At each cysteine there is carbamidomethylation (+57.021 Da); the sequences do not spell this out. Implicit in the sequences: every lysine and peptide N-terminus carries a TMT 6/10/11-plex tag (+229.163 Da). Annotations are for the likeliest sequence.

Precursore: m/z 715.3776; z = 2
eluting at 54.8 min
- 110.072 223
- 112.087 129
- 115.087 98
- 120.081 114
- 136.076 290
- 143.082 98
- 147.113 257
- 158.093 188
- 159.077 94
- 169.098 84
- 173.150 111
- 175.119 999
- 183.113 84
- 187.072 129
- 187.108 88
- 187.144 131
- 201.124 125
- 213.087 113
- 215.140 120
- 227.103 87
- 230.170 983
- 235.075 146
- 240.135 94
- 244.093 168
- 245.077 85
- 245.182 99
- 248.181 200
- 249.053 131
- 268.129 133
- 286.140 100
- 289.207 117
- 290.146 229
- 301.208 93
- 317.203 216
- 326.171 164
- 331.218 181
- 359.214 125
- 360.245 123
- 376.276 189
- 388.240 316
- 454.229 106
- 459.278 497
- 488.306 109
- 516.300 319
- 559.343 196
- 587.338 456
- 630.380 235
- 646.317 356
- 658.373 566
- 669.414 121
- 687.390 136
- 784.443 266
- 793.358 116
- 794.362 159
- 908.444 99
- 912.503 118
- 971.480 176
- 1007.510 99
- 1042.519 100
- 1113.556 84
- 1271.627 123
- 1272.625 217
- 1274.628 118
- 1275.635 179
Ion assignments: 175.119 = y1 +R, 290.146 = y2 +D, 646.317 = y5 +QVE, 971.480 = y8 +PLD, 1042.519 = y9 +A, 1113.556 = y10 +A, 317.203 = b1 +S, 388.240 = b2 +A, 459.278 = b3 +A, 669.414 = b5 +PL, 784.443 = b6 +D, 912.503 = b7 +Q, 158.093 = y1-NH3, 289.207 = a1, 360.245 = a2, 240.135 = int(AAP), 326.171 = int(PLD), 454.229 = int(PLDQ), 112.087 = Imm-R-NH3, 230.170 = intact tag
Peptide candidates:
1. SAAPLDQVEDR - 0.99
Mods: only the fixed ones; Calculated monoisotopic mass: 1428.7412 Da; Precursor mass error: -0.4 ppm; Protein match: non-specific serine/threonine protein kinase (GckIII, Q8IGS1); Position in protein: 464-474; Species: Drosophila melanogaster; Neutral mass: 1428.741 Da; Residues the ladder does not order: P4-L5, V8-E9

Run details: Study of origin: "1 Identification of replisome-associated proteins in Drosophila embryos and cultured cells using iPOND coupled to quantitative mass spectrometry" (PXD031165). Material from Drosophila melanogaster was analysed. Sample details: extract: iPOND streptavidin pull-down of EdU-labelled nascent chromatin; multiplexed conditions: EdU pulse and thymidine chase replicates. For digestion, trypsin was used. The method of fragmentation was HCD.